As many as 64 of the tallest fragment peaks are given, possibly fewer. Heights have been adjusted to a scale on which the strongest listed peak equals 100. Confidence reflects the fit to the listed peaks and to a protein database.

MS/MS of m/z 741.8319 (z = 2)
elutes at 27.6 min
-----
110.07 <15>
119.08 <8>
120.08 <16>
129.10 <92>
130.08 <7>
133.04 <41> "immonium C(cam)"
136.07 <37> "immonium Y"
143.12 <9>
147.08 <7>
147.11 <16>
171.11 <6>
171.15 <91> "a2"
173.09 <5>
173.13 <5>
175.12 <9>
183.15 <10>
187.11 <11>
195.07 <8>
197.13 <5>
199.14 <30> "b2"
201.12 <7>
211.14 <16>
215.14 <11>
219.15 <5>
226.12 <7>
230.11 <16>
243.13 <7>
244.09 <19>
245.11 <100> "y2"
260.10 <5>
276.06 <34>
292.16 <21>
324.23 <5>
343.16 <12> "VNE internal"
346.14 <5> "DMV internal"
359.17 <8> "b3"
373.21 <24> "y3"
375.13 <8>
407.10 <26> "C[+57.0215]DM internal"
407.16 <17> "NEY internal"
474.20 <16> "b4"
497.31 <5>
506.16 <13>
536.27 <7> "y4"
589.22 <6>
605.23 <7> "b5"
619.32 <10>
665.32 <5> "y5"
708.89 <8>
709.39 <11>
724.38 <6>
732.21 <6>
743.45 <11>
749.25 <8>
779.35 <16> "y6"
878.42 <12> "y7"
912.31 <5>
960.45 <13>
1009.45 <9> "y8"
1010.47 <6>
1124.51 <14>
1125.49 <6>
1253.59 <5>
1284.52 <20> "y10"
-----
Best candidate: VVC[+57.0215]DMVNEYKPE, probability 0.99
Precursor mass error: -2.6 ppm
Cleavages seen: 9 of 11
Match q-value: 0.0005
Neutral mass: 1481.649 Da
Residues whose order the peaks leave open: P11-E12

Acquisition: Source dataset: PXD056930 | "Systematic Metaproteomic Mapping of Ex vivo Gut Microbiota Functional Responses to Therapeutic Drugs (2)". Ex vivo fecal microbiota cultured with drugs; proteins trypsin-digested; label-free nanoLC-MS/MS on C18 tip column, 1 h gradient, Orbitrap Exploris 480, DDA top-15 HCD. Enzymatic digestion was performed using trypsin. Fragmentation by HCD; spectra measured on Orbitrap Exploris 480.